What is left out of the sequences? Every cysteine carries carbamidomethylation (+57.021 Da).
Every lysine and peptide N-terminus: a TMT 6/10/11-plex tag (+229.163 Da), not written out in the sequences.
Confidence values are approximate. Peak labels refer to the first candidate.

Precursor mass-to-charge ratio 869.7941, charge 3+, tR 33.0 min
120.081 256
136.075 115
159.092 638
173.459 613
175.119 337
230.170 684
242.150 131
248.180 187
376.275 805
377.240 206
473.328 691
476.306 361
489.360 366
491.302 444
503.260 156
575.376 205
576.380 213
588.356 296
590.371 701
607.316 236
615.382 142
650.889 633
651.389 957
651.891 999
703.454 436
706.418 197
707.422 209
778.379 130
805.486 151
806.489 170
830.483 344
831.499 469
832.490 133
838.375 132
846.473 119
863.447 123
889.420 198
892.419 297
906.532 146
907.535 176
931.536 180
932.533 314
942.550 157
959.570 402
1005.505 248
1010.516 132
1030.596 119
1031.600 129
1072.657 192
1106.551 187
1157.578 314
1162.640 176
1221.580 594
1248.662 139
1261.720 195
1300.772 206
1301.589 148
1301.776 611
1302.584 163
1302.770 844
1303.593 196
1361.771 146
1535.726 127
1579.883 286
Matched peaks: 376.275 (y1); 491.302 (y2); 590.371 (y3); 703.454 (y4); 959.570 (y6); 1072.657 (y7); 607.316 (b3); 778.379 (b5); 892.419 (b6); 1005.505 (b7); 1106.551 (b8); 1221.580 (b9); 1535.726 (b11); 942.550 (y6-NH3); 1157.578 (b9-CH4SO); 159.092 (W immonium); 230.170 (intact tag)
Sequence: M(ox)MVGNNLTDWQLQQLVDK
Match probability: 0.70
Other contenders: MM(ox)VGNNLTDWQLQQLVDK (prob. 0.25)
These differ only in where the modification sits.
Protein match: Calcineurin subunit B type 2 (PPP3R2, Q96LZ3)
Observed mass: 2606.360 Da

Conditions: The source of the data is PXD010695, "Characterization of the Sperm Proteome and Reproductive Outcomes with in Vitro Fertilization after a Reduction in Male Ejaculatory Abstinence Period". Taxonomy: Homo sapiens. Sample details: material: sperm from semen; clinical group: normal. Digestion protease: trypsin. The spectra come from Orbitrap Fusion, and fragmentation was by HCD.